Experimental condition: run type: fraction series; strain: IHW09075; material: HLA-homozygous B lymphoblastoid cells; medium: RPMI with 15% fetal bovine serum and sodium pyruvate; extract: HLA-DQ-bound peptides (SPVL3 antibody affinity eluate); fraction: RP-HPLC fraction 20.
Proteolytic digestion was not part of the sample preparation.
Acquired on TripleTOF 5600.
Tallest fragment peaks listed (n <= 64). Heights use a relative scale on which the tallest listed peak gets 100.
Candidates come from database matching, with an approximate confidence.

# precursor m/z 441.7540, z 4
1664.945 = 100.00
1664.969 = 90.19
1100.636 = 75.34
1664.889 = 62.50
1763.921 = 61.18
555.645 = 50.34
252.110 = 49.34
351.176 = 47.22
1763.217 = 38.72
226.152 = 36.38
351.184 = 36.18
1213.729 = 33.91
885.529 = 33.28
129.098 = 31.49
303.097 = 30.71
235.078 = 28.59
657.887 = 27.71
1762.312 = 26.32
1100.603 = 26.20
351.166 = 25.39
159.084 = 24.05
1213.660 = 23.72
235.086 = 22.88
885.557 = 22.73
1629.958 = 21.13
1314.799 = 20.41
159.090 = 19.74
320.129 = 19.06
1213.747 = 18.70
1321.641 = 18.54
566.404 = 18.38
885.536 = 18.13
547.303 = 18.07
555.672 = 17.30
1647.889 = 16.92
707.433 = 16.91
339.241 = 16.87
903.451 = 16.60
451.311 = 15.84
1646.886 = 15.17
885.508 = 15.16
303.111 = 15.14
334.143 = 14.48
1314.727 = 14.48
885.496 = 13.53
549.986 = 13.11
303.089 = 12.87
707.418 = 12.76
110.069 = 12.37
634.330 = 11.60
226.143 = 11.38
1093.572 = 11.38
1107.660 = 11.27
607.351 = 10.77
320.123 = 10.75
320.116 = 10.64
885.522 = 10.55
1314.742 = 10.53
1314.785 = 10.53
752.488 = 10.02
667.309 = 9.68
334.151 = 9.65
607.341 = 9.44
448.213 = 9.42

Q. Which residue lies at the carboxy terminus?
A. D = aspartate.

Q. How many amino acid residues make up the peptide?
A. 15 residues.

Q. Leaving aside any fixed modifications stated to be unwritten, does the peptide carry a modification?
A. None.

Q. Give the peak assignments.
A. 320.123 is y2 | 448.213 is y3 | 547.303 is y4 | 885.522 is y7 | 1100.603 is y9 | 1213.660 is y10 | 607.351 is y10++ | 1314.742 is y11 | 657.887 is y11++ | 707.418 is y12++ | 1664.889 is y14 | 555.645 is y14+++ | 351.176 is b3 | 1646.886 is y14-H2O | 1647.889 is y14-NH3 | 334.151 is b3-NH3 | 339.241 is int PKI | 566.404 is int PKIVK | 752.488 is int PKIVKW | 110.069 is immonium H | 159.090 is immonium W

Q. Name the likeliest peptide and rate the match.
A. VNHVTLSQPKIVKWD
Reliability: 99%

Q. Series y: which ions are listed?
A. y2, y3, y4, y7, y9, y10, y11, y12 and y14.

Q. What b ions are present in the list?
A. b3.

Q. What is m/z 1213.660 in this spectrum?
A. The ion observed at m/z 1213.660 is y10. It represents the last 10 residues (LSQPKIVKWD), charge 1+.